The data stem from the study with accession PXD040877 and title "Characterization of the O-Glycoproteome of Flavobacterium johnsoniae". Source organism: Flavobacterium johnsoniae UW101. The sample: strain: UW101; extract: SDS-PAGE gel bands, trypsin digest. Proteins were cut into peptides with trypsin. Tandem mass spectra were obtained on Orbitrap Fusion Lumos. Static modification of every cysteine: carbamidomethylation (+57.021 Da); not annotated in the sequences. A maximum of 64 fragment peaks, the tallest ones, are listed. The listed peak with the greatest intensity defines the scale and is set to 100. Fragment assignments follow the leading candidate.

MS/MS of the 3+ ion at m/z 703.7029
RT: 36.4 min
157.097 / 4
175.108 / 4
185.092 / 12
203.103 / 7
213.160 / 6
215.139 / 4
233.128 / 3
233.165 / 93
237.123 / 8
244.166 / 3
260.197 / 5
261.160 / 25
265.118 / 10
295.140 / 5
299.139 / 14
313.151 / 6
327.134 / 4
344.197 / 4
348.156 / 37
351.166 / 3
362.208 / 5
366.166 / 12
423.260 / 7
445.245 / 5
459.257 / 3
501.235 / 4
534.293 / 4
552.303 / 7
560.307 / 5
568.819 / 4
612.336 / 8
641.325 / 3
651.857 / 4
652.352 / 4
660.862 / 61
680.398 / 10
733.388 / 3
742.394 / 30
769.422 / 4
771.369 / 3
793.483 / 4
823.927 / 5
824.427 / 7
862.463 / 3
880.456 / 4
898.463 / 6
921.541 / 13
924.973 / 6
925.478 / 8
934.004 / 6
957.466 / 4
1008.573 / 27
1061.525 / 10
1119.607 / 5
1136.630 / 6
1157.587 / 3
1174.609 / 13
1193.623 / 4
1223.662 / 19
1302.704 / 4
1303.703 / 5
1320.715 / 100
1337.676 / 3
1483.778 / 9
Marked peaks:
ion	m/z
internal PS-28	157.10
internal TT-28	175.11
internal PS	185.09
internal TT	203.10
internal IT	215.14
a(2)	233.17
internal TY-28	237.12
y(2)	260.20
b(2)	261.16
internal TY	265.12
internal PSQ-18	295.14
internal YY-28	299.14
internal PSQ	313.15
internal YY	327.13
b(3)-18	344.20
internal YPS	348.16
b(3)	362.21
internal TTY	366.17
y(3)	423.26
b(4)-18	445.25
y(4)-18	534.29
y(4)	552.30
y(10)-17^2	560.31
y(10)^2	568.82
y(11)^2	612.34
y(12)-18^2	651.86
y(12)-17^2	652.35
y(12)^2	660.86
y(5)	680.40
y(13)-18^2	733.39
y(13)^2	742.39
b(6)-18	771.37
y(6)	793.48
y(14)^2	823.93
y(14)^2 isotope	824.43
y(8)	921.54
y(16)^2	924.97
y(16)^2 isotope	925.48
y(9)	1008.57
y(10)-17	1119.61
y(10)	1136.63
y(11)	1223.66
y(12)-18	1302.70
y(12)-18 isotope	1303.70
y(12)	1320.72
y(13)	1483.78
Likeliest peptide: FITTYYPSQSGALKEYLK, secure, 99%
Elemental formula: C100H149N21O29 | Theoretical neutral mass: 2108.0830 Da | Precursor error: +1.8 ppm | Explained intensity: 88% | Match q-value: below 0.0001 | Taxon: Flavobacterium johnsoniae | Measured neutral mass: 2108.087 Da | Residues the ladder does not order: F1-I2, G11-A12, L17-K18